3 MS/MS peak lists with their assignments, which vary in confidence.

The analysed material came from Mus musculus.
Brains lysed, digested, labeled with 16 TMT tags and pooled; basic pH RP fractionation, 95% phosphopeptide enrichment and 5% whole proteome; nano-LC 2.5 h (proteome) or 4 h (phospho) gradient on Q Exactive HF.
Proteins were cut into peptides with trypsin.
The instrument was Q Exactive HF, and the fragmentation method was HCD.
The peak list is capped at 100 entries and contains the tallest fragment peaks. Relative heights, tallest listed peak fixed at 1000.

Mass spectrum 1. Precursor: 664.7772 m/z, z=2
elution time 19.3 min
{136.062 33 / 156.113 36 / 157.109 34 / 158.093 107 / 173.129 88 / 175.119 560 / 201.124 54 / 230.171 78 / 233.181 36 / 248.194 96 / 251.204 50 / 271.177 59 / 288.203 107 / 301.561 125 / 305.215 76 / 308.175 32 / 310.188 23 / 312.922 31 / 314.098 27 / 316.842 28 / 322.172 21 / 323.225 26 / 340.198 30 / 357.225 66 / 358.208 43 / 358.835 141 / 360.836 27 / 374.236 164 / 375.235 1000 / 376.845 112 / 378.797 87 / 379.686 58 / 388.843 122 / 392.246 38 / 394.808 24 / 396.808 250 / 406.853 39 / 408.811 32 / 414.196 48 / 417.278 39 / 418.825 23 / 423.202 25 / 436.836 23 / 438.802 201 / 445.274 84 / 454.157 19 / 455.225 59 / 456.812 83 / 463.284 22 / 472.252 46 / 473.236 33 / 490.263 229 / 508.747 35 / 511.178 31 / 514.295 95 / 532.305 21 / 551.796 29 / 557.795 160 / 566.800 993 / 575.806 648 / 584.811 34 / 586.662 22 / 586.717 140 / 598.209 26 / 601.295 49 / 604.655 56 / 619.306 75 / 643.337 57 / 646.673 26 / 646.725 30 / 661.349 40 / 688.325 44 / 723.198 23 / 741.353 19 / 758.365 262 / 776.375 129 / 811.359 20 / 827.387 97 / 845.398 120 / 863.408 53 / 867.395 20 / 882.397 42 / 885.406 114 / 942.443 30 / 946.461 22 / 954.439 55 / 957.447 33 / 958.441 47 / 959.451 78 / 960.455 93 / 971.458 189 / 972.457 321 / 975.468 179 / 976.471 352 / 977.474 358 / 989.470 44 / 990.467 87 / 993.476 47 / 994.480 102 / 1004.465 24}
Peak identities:
ion	m/z
y1 +R	175.119
y2 +I	288.203
y3 +S	375.235
y4 +D	490.263
y5 +E	619.306
y1-H2O	157.109
y1-NH3	158.093
y2-NH3	271.177
y3-H2O	357.225
y3-NH3	358.208
y4-H2O	472.252
y4-NH3	473.236
y5-H2O	601.295
y6-H3PO4	688.325
b2-H3PO4	445.274
cleaved tag	305.215
Suggested sequence: [TMTpro]-S[Phospho]AS[Phospho]EDSIR
ID confidence: 0.65
Other contenders: [TMTpro]-SAS[Phospho]EDS[Phospho]IR, probability 0.15; [TMTpro]-S[Phospho]ASEDS[Phospho]IR, probability 0.15
Same sequence; the site is what is uncertain.

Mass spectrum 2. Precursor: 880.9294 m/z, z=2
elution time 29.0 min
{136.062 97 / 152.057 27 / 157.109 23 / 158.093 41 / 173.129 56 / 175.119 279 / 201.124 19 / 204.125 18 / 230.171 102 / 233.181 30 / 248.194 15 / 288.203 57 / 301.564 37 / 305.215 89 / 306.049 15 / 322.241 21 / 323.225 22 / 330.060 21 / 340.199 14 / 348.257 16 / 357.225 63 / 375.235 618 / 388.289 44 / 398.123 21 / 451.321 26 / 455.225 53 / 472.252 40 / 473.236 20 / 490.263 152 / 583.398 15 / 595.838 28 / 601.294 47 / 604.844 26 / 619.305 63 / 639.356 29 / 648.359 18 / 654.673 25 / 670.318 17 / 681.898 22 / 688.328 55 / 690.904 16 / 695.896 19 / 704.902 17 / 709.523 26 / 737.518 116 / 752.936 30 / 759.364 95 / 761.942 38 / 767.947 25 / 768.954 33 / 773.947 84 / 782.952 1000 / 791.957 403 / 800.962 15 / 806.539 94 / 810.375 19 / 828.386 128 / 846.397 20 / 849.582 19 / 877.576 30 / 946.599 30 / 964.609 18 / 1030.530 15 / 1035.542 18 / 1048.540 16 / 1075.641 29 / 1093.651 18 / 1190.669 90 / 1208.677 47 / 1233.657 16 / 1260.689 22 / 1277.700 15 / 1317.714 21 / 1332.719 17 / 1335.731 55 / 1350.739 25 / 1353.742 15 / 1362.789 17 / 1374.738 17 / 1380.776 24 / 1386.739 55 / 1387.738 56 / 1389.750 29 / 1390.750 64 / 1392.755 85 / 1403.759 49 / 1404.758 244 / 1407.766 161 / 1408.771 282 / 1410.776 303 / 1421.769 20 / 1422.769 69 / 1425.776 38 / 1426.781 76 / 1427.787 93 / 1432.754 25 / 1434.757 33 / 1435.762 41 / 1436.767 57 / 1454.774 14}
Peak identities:
ion	m/z
y1 +R	175.119
y2 +I	288.203
b1 +[TMTpro]-K[TMTpro]	737.518
y1-H2O	157.109
y1-NH3	158.093
y3-H3PO4	357.225
y4-H3PO4	472.252
y5-H3PO4	601.294
y6-H3PO4	688.328
y7-H3PO4	759.364
b2-H3PO4	806.539
b3-H3PO4	877.576
b4-H3PO4	964.609
b5-H3PO4	1093.651
b6-H3PO4	1208.677
b6-H3PO4^2	604.844
a1	709.523
cleaved tag	305.215
Suggested sequence: [TMTpro]-K[TMTpro]S[Phospho]ASEDS[Phospho]IR
ID confidence: 0.95
Error: +2.2 ppm

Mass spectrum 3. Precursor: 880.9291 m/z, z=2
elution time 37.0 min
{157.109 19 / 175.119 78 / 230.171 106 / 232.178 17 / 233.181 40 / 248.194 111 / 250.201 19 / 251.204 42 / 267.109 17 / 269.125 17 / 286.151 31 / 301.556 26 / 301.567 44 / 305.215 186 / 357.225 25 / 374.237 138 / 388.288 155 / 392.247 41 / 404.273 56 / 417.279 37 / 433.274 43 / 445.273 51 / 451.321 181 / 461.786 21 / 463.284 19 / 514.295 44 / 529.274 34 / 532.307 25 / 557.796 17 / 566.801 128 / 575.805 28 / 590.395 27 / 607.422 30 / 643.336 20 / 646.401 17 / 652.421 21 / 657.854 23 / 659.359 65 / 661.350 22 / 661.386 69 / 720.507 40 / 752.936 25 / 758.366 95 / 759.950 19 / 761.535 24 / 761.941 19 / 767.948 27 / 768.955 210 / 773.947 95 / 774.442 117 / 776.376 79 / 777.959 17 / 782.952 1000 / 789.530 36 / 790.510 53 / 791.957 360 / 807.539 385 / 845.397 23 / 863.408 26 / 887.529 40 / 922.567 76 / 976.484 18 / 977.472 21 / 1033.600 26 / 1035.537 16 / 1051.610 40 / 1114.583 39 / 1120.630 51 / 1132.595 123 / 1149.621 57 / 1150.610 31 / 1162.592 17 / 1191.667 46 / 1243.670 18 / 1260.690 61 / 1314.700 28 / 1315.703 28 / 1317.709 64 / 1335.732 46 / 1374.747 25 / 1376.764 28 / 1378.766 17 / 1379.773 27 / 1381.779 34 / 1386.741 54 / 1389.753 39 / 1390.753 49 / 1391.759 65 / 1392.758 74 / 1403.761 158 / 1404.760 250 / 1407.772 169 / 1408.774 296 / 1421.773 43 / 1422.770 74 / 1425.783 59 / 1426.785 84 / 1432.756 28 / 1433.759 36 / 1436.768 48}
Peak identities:
ion	m/z
y1 +K[TMTpro]	451.321
y2 +R	607.422
y3 +I	720.507
y4 +S	807.539
y4^2	404.273
y5 +D	922.567
y5^2	461.786
y6 +E	1051.610
y2-NH3	590.395
y4-H2O	789.530
y4-NH3	790.510
y6-H2O	1033.600
y7-H3PO4	1120.630
y8-H3PO4	1191.667
b2-H3PO4	445.273
cleaved tag	305.215
Suggested sequence: [TMTpro]-S[Phospho]AS[Phospho]EDSIRK[TMTpro]
ID confidence: 0.99
Error: +1.8 ppm